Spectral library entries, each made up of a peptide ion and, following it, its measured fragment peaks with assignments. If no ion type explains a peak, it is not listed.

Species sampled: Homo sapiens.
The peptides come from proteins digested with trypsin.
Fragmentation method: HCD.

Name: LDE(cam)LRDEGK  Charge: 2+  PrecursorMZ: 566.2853
84.045, 5 immonium E-H2O
84.081, 64 immonium K-NH3
86.097, 100 immonium L/I
101.108, 7 immonium K
102.055, 6 immonium E
129.102, 56 y1-H2O
130.086, 26 y1-NH3
147.113, 35 y1
186.124, 16 y2-H2O
187.109, 7 y2-NH3
201.123, 18 a2
204.134, 60 y2
229.118, 11 b2
315.165, 47 y3-H2O
333.175, 29 y3
385.215, 7 int LRD
415.185, 7 b3
448.206, 6 y4
452.230, 10 y7++
509.739, 11 y8++
514.262, 7 int LRDE
571.284, 10 int DE(cam)LR
604.307, 13 y5
717.387, 28 y6
799.391, 20 b6
900.440, 7 a7
903.447, 18 y7
928.429, 17 b7
985.453, 8 b8
1018.476, 26 y8
Confidence: 90%

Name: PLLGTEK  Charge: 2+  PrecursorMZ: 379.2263
70.066, 100 immonium P
84.081, 10 immonium K-NH3
86.097, 72 immonium L/I
129.102, 17 y1-H2O
130.086, 13 y1-NH3
147.113, 18 y1
183.149, 34 a2
211.143, 18 b2
276.154, 8 y2
434.222, 9 y4
547.305, 23 y5
660.387, 11 y6
Confidence: 90%
Close rivals: PLITGEK - 10%

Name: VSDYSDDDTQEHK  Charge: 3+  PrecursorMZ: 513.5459
110.071, 13 immonium H
129.102, 19 y1-H2O
130.086, 16 y1-NH3
136.076, 100 immonium Y
147.113, 34 y1
159.113, 23 a2
187.108, 22 b2
203.066, 16 int SD
223.108, 15 int YS-CO
251.103, 55 int YS
284.172, 14 y2
366.130, 12 int SDY
872.374, 13 y7
1074.421, 32 y9
Confidence: 99%